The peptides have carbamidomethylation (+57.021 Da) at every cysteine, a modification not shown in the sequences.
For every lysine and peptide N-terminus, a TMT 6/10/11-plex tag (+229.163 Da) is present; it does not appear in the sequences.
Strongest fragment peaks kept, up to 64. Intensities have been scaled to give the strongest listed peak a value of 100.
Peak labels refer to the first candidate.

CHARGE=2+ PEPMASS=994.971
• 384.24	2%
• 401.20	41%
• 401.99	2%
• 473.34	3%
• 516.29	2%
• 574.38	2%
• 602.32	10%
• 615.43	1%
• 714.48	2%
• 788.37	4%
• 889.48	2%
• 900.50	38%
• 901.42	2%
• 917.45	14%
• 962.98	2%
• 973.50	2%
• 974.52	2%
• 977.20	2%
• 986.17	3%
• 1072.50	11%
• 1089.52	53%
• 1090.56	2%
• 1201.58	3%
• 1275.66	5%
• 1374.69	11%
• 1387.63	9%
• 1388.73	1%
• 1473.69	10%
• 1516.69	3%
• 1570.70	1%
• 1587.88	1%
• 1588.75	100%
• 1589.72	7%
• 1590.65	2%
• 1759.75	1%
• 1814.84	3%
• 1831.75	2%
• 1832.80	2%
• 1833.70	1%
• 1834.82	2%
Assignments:
mz,ion
401.20,y3+
516.29,y4+
714.48,y6+
900.50,y7+
1072.50,y9+
1201.58,y10+
1387.63,y11+
1516.69,y12+
473.34,b2+
602.32,b3+
788.37,b4+
917.45,b5+
974.52,b6+
1089.52,b7+
1275.66,b8+
1374.69,b9+
1473.69,b10+
1588.75,b11+
1814.84,b13+
384.24,y3-NH3+
1570.70,b11-H2O+
574.38,a3+
889.48,a5+
986.17,parent-H2O++
901.42,y7+ isotope
1090.56,b7+ isotope
1388.73,y11+ isotope
1589.72,b11+ isotope
Best match: GWEWEGDWVVDPER
Confidence: secure, 99%
Not ruled out: none in contention
Molecular formula: C89[13C]4H126N21[15N]O27 | Calculated monoisotopic mass: 1987.9267 Da | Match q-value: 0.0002 | Taxon: Mus musculus | Measured neutral mass: 1987.927 Da | Order not fixed by the main ion series: G1-W2, P12-E13

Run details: The sample originates from Mus musculus. The sample: strain: NIH3T3; material: cell lysate; extract: biotinylated 20(S)-hydroxycholesterol probe pulldown; method: TMT6plex labelling, real-time search. Proteins were digested with trypsin. Ions fragmented via CID. Low-resolution MS/MS; allow 0.5 m/z on fragment masses.